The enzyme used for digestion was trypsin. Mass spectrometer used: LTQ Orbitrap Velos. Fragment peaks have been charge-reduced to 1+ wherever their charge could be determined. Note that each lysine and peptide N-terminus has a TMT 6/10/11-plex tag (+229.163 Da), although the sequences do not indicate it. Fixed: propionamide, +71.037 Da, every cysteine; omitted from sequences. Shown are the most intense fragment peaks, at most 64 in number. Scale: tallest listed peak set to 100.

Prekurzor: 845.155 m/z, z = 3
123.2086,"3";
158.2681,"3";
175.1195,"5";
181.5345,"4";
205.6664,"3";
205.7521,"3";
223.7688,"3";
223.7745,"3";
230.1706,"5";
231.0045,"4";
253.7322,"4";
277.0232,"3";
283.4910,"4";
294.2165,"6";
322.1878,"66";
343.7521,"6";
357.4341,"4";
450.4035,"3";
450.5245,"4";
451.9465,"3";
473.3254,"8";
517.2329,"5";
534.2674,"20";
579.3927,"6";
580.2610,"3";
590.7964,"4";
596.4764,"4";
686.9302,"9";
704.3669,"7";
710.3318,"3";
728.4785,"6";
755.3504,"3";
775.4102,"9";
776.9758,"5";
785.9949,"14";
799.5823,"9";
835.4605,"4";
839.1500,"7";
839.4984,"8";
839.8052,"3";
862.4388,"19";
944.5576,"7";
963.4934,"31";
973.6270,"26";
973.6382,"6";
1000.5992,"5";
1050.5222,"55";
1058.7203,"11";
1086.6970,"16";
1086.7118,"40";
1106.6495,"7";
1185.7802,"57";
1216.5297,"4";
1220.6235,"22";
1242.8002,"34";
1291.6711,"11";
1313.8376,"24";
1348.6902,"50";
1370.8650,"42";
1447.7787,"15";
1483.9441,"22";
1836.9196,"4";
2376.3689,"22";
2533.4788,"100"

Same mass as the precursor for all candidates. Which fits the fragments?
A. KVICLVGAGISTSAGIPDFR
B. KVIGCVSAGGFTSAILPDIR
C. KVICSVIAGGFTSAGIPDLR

(A)
Ion types: b and y; matched: 24 for A, 4 for B and 5 for C.

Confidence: 99%
Peak labels:
y1 175.1195
tag ion 230.1706
b1^2 294.2165
y2 322.1878
b2^2 343.7521
y4-NH3 517.2329
y4 534.2674
y6 704.3669
y7 775.4102
b11-H2O^2 776.9758
b11^2 785.9949
b3 799.5823
precursor-H2O^3 839.1500
y8 862.4388
y9 963.4934
b4 973.6270
b16^2 1000.5992
y10 1050.5222
a5 1058.7203
b5 1086.7118
b18^2 1106.6495
b6 1185.7802
y12 1220.6235
b7 1242.8002
y13 1291.6711
b8 1313.8376
y14 1348.6902
b9 1370.8650
b10 1483.9441